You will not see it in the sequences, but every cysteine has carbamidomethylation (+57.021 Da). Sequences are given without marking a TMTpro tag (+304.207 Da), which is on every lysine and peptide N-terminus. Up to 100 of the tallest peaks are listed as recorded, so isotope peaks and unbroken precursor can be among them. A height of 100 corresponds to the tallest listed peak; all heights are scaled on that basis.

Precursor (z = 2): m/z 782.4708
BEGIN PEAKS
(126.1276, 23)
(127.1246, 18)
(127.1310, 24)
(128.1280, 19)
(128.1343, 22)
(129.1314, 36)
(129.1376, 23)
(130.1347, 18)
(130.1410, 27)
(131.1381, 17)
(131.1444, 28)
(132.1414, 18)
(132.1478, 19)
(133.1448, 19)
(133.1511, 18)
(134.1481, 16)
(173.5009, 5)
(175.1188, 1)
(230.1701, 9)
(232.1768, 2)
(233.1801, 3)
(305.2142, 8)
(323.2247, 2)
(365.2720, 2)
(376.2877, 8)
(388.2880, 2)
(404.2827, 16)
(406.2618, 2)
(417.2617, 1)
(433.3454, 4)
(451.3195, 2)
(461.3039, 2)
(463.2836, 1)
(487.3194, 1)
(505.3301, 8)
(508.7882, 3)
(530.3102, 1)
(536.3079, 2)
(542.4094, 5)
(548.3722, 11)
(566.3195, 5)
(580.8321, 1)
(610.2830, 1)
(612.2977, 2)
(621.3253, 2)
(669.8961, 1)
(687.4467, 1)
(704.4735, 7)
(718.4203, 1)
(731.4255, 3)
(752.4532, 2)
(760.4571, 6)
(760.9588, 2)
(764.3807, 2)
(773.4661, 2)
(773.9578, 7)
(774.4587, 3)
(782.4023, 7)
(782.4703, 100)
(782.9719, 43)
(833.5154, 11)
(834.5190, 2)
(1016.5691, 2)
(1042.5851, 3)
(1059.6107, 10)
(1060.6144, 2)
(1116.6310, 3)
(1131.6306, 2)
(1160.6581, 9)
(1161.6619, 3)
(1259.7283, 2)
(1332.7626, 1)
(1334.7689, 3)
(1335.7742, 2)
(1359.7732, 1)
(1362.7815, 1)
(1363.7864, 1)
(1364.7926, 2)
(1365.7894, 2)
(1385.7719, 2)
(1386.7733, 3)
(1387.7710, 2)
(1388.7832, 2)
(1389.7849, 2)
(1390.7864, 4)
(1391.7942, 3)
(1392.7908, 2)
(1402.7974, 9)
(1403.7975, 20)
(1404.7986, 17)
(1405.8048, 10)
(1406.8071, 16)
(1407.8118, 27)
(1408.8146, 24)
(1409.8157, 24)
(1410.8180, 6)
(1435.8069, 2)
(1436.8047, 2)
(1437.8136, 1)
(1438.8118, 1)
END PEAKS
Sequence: VTPEERPK 99%
Theoretical neutral mass: 1562.9277 Da
Backbone bonds with an ion: 6 of 7
Neutral mass: 1562.927 Da
Fragment matches: 126.1276 [reporter ion]; 127.1246 [reporter ion]; 127.1310 [reporter ion]; 128.1280 [reporter ion]; 128.1343 [reporter ion]; 129.1314 [reporter ion]; 129.1376 [reporter ion]; 130.1347 [reporter ion]; 130.1410 [reporter ion]; 131.1381 [reporter ion]; 131.1444 [reporter ion]; 132.1414 [reporter ion]; 132.1478 [reporter ion]; 133.1448 [reporter ion]; 133.1511 [reporter ion]; 134.1481 [reporter ion]; 305.2142 [intact tag]; 376.2877 [a1+]; 404.2827 [b1+]; 417.2617 [y4++]; 451.3195 [y1+]; 487.3194 [b2-H2O+]; 505.3301 [b2+]; 508.7882 [b6++]; 530.3102 [y6++]; 548.3722 [y2+]; 580.8321 [y7++]; 687.4467 [y3-NH3+]; 704.4735 [y3+]; 731.4255 [b4+]; 773.4661 [parent-H2O++]; 773.9578 [parent-NH3++]; 774.4587 [parent-NH3++ 13C]; 782.4703 [parent++]; 782.9719 [parent++ 13C]; 833.5154 [y4+]; 834.5190 [y4+ 13C]; 1016.5691 [b6+]; 1042.5851 [y6-NH3+]; 1059.6107 [y6+]; 1060.6144 [y6+ 13C]; 1160.6581 [y7+]; 1161.6619 [y7+ 13C]

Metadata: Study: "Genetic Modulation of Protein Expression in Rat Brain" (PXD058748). Source organism: Rattus norvegicus. Whole brain lysed in urea, Lys-C and trypsin digestion, 11-plex or 16-plex TMT labelling, offline basic reversed-phase fractionation, acidic LC-MS/MS on Orbitrap Fusion. Recorded for this sample: material: whole brain. Enzyme: trypsin. Measured on Orbitrap Fusion (HCD).